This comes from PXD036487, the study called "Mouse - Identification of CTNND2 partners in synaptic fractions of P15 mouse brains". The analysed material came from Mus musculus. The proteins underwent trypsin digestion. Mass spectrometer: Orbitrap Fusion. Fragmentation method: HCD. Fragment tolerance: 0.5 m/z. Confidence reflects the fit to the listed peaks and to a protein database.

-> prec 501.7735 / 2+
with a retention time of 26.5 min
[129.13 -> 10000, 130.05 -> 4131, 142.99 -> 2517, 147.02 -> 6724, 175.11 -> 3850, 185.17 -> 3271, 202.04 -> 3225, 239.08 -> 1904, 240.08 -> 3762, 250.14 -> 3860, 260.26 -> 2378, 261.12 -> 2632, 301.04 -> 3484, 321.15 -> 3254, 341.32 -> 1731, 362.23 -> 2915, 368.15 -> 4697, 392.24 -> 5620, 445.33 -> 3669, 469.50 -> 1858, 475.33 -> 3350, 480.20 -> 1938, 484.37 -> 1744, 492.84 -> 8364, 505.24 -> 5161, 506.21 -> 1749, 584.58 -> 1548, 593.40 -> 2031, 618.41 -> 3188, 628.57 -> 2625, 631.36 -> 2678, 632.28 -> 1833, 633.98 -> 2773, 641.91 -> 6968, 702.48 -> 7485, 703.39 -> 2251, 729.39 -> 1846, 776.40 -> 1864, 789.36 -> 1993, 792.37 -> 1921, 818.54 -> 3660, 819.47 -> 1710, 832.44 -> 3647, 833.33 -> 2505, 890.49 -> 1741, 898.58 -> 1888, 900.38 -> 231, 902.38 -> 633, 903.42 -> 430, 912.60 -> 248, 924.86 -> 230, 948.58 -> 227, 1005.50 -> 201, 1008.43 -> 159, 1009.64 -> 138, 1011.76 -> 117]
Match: QQQLLAACK (prob. 99%)
PTMs: none
Molecular formula: C42H75N13O13S
Mass error: -0.4 ppm
Intensity explained: 41%
From protein: Arf-GAP with GTPase, ANK repeat and PH domain-containing protein 2 (Agap2, Q3UHD9)
Protein's organism: Mus musculus
Measured neutral mass: 1001.532 Da
Fragment matches:
[129.13 -> 10000 y1-H2O, 130.05 -> 4131 ?, 142.99 -> 2517 ?, 147.02 -> 6724 y1, 175.11 -> 3850 ?, 185.17 -> 3271 ?, 202.04 -> 3225 ?, 239.08 -> 1904 b2-H2O, 240.08 -> 3762 b2-NH3, 250.14 -> 3860 y2, 260.26 -> 2378 ?, 261.12 -> 2632 ?, 301.04 -> 3484 ?, 321.15 -> 3254 y3, 341.32 -> 1731 ?, 362.23 -> 2915 ?, 368.15 -> 4697 b3-NH3, 392.24 -> 5620 y4, 445.33 -> 3669 ?, 469.50 -> 1858 ?, 475.33 -> 3350 ?, 480.20 -> 1938 b4-H2O, 484.37 -> 1744 ?, 492.84 -> 8364 p-H2O²⁺, 505.24 -> 5161 y5, 506.21 -> 1749 y5 M+1, 584.58 -> 1548 ?, 593.40 -> 2031 b5-H2O, 618.41 -> 3188 y6, 628.57 -> 2625 ?, 631.36 -> 2678 ?, 632.28 -> 1833 ?, 633.98 -> 2773 ?, 641.91 -> 6968 ?, 702.48 -> 7485 ?, 703.39 -> 2251 ?, 729.39 -> 1846 y7-NH3, 776.40 -> 1864 ?, 789.36 -> 1993 ?, 792.37 -> 1921 ?, 818.54 -> 3660 ?, 819.47 -> 1710 ?, 832.44 -> 3647 ?, 833.33 -> 2505 ?, 890.49 -> 1741 ?, 898.58 -> 1888 ?, 900.38 -> 231 ?, 902.38 -> 633 ?, 903.42 -> 430 ?, 912.60 -> 248 ?, 924.86 -> 230 ?, 948.58 -> 227 ?, 1005.50 -> 201 ?, 1008.43 -> 159 ?, 1009.64 -> 138 ?, 1011.76 -> 117 ?]